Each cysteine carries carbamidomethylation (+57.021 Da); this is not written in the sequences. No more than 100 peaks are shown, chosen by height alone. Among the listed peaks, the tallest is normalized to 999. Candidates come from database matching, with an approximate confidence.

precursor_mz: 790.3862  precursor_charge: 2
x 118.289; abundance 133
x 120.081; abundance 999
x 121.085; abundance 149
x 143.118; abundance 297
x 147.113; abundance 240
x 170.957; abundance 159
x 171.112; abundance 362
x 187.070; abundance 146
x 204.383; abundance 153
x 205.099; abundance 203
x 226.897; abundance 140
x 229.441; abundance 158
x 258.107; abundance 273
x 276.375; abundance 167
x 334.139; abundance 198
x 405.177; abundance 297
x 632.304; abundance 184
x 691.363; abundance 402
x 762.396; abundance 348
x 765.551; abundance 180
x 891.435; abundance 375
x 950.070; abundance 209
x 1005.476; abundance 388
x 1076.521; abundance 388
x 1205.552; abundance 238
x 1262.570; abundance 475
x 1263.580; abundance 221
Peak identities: 120.081 [immonium F], 121.085 [immonium F M+1], 143.118 [a2], 147.113 [y1], 171.112 [b2], 187.070 [GE internal], 258.107 [GEA internal], 334.139 [FGE internal], 405.177 [AFGE internal], 691.363 [y7], 762.396 [y8], 891.435 [y9], 1005.476 [y10], 1076.521 [y11], 1205.552 [y12], 1262.570 [y13], 1263.580 [y13 M+1]
Peptide: VAFGEANEASSADALK (secure)
Formula: C67H106N18O26 | Bond coverage: 9 of 15 | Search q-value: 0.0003 | Source protein: Uncharacterized protein (LOC112285486, A9T8N7) | Protein positions: 4-19 | Organism: Physcomitrium patens

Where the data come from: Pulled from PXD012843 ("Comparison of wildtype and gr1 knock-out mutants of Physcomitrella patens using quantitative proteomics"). The origin of the sample is Physcomitrium patens. Conditions of this sample: material: protonema; treatment: high light; time: 1 h; mixed genotypes: wild type background (plastid roGFP2 sensor line) and gr1 knockout. Proteins were digested with trypsin. Instrument: Q Exactive (fragmentation by HCD).